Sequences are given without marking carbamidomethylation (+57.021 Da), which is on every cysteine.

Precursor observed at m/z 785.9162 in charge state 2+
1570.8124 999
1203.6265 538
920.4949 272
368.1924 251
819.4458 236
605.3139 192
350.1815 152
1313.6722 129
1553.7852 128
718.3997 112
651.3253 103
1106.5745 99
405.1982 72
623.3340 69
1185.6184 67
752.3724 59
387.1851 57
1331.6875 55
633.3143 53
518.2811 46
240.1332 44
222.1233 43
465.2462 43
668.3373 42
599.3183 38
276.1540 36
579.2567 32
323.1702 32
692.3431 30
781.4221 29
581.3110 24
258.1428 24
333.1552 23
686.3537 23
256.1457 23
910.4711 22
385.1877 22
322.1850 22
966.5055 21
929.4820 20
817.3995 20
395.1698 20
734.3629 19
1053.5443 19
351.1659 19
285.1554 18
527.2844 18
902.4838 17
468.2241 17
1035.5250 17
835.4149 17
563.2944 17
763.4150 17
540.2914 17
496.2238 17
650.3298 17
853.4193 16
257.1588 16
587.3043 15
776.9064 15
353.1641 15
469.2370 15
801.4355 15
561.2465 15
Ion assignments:
* 222.1233 = b2-H2O+
* 240.1332 = b2+
* 257.1588 = internal-KQ
* 258.1428 = y2-H2O+
* 276.1540 = y2+
* 350.1815 = b3-H2O+
* 351.1659 = b3-NH3+
* 368.1924 = b3+
* 385.1877 = internal-PWT
* 387.1851 = y3-H2O+
* 405.1982 = y3+
* 465.2462 = b4+
* 518.2811 = y4+
* 540.2914 = internal-KQPW
* 587.3043 = y5-H2O+
* 599.3183 = internal-PWTTL
* 605.3139 = y5+
* 623.3340 = a5+
* 633.3143 = b5-H2O+
* 651.3253 = b5+
* 686.3537 = internal-PWTTLS
* 718.3997 = y6+
* 734.3629 = b6-H2O+
* 752.3724 = b6+
* 776.9064 = precursor-H2O++
* 801.4355 = y7-H2O+
* 819.4458 = y7+
* 835.4149 = b7-H2O+
* 853.4193 = b7+
* 902.4838 = y8-H2O+
* 920.4949 = y8+
* 966.5055 = b8+
* 1035.5250 = b9-H2O+
* 1053.5443 = b9+
* 1106.5745 = y9+
* 1185.6184 = y10-H2O+
* 1203.6265 = y10+
* 1313.6722 = y11-H2O+
* 1331.6875 = y11+
* 1570.8124 = precursor+
Assignment: (pyro)-QKQPWTTLSIEEK, probability 0.90
Modified residues: cyclisation to pyroglutamate on the N-terminus; Molecular formula: C71H111N17O23; Cleavages seen: 10 of 12; Protein's organism: Schizosaccharomyces pombe; Stretches of unproven order: Q1-K2, E12-K13

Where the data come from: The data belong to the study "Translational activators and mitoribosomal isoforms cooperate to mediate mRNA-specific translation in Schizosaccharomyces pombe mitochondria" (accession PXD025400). Biological source: Schizosaccharomyces pombe 927. Conditions of this sample: material: mitochondria; extract: anti-cMyc immunoprecipitate. The proteins underwent trypsin digestion. The measurements were made on timsTOF Pro.